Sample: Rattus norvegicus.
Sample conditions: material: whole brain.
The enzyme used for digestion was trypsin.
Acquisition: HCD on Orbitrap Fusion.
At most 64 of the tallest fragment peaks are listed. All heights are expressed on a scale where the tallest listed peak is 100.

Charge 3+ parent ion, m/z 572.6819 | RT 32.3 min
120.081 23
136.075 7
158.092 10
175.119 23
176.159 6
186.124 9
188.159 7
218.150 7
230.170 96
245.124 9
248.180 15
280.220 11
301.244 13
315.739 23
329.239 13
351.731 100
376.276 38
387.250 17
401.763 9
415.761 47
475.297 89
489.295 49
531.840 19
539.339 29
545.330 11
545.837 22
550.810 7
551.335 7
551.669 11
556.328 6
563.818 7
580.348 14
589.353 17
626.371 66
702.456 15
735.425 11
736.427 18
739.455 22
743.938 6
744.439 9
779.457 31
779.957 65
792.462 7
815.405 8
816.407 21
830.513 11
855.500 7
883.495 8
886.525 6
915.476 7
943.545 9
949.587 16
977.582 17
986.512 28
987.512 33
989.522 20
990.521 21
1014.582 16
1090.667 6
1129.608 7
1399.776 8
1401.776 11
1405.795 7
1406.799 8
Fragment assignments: 376.276 -> y1 +K[+229.1629], 539.339 -> y2 +Y, 626.371 -> y3 +S, 739.455 -> y4 +L, 886.525 -> y5 +F, 943.545 -> y6 +G, 1014.582 -> y7 +A, 1129.608 -> y8 +D, 702.456 -> b2 +[+229.1629]-K[+229.1629]D, 351.731 -> b2++, 387.250 -> b3++ +A, 830.513 -> b4 +G, 415.761 -> b4++, 977.582 -> b5 +F, 489.295 -> b5++, 1090.667 -> b6 +L, 545.837 -> b6++, 589.353 -> b7++ +S, 580.348 -> b7-H2O++, 949.587 -> a5, 120.081 -> imm F, 136.075 -> imm Y, 230.170 -> intact tag
Top candidate: [+229.1629]-K[+229.1629]DAGFLSYK[+229.1629]
ID confidence: 99%
Modifications: a TMT 6/10/11-plex tag on the N-terminus, a TMT 6/10/11-plex tag on K1 and a TMT 6/10/11-plex tag on K9; Calculated mass: 1715.0226 Da; Precursor mass error: +0.7 ppm; Matched intensity: 50%; Bonds covered: 8 of 8; Measured neutral mass: 1715.024 Da